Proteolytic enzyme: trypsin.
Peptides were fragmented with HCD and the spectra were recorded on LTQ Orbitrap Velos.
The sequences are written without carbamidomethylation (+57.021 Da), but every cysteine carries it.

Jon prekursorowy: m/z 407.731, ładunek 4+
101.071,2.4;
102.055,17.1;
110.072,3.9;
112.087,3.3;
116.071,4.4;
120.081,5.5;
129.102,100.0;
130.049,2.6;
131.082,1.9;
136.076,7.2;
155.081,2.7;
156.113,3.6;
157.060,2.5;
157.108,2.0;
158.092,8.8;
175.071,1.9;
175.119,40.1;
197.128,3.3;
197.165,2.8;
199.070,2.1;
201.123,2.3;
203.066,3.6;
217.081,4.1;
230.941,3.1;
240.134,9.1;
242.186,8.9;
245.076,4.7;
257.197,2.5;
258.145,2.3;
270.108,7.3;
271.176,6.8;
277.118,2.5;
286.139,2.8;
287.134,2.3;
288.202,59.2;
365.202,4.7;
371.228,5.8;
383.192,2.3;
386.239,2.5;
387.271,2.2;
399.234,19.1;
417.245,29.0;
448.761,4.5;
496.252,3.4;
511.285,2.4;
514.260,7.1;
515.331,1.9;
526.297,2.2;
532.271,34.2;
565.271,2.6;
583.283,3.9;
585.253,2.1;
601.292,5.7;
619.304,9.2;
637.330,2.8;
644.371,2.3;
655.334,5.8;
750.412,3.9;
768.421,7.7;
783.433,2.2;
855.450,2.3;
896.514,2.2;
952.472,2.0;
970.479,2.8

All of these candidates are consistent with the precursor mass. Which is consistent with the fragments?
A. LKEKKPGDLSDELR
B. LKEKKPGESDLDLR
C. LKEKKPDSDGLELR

A

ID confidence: probable, 95%
Annotation: 102.055 -> E immonium; 112.087 -> R-NH3 immonium; 155.081 -> int(PG); 157.108 -> y1-H2O; 158.092 -> y1-NH3; 175.071 -> int(SD-CO); 175.119 -> y1; 201.123 -> int(LS); 203.066 -> int(SD); 217.081 -> int(DE-CO); 240.134 -> int(KE-H2O); 242.186 -> b2; 245.076 -> int(DE); 257.197 -> int(KK); 258.145 -> int(KE); 270.108 -> int(PGD); 271.176 -> y2-NH3; 286.139 -> int(GDL); 288.202 -> y2; 371.228 -> b3; 383.192 -> int(PGDL); 386.239 -> int(KEK); 399.234 -> y3-H2O; 417.245 -> y3; 448.761 -> b8^2+; 514.260 -> y4-H2O; 532.271 -> y4; 585.253 -> int(PGDLSD); 601.292 -> y5-H2O; 619.304 -> y5; 896.514 -> b8